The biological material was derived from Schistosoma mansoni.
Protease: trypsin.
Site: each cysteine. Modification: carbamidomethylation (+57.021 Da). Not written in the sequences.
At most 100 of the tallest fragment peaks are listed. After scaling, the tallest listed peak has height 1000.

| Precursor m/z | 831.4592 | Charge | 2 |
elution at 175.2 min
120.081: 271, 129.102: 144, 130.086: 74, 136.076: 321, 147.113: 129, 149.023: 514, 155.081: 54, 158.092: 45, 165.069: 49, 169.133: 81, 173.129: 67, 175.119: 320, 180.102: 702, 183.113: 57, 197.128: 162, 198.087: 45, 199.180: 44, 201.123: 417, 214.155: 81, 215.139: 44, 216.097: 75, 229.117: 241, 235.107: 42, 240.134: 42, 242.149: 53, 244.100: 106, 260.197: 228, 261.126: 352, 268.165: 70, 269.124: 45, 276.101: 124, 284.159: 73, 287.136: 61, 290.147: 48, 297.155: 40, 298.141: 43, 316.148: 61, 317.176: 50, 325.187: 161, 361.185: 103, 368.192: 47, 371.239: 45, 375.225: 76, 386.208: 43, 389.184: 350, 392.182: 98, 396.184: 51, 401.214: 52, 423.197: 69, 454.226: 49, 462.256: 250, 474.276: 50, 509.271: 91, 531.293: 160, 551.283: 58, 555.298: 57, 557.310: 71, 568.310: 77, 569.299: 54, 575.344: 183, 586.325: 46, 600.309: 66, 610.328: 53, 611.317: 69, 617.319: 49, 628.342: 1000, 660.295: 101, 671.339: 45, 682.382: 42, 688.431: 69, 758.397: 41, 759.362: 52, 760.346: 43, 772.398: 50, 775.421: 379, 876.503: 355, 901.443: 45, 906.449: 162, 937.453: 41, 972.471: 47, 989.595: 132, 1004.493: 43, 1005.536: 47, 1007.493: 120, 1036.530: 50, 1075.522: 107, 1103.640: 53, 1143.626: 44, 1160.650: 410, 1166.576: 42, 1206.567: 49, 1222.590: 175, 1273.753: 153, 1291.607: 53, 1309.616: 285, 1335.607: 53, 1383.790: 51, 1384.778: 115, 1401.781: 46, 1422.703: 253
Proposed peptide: LM(+15.99)QLGNITSLLSDLK (confidence 99%)
Formula: C72H128N18O24S; Calculated mass: 1660.9070 Da; Share of listed intensity explained: 30%; Bond coverage: 12 of 14; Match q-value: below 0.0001; Neutral mass: 1660.904 Da; Residues the ladder does not order: L1-M2, T8-S9
Fragment matches: {"1160.650": "y(11)", "876.503": "y(8)", "261.126": "b(2)", "389.184": "b(3)", "462.256": "y(4)", "260.197": "y(2)", "575.344": "y(5)", "197.128": "b(2)-CH4SO", "325.187": "b(3)-CH4SO", "1273.753": "y(12)", "129.102": "y(1)-H2O", "989.595": "y(9)", "147.113": "y(1)", "1384.778": "y(13)-NH3", "361.185": "a(3)", "375.225": "y(3)", "130.086": "y(1)-NH3", "688.431": "y(6)", "316.148": "internal-LSD", "1103.640": "y(10)", "1383.790": "y(13)-H2O", "1401.781": "y(13)", "1143.626": "y(11)-NH3", "298.141": "internal-LSD-H2O"}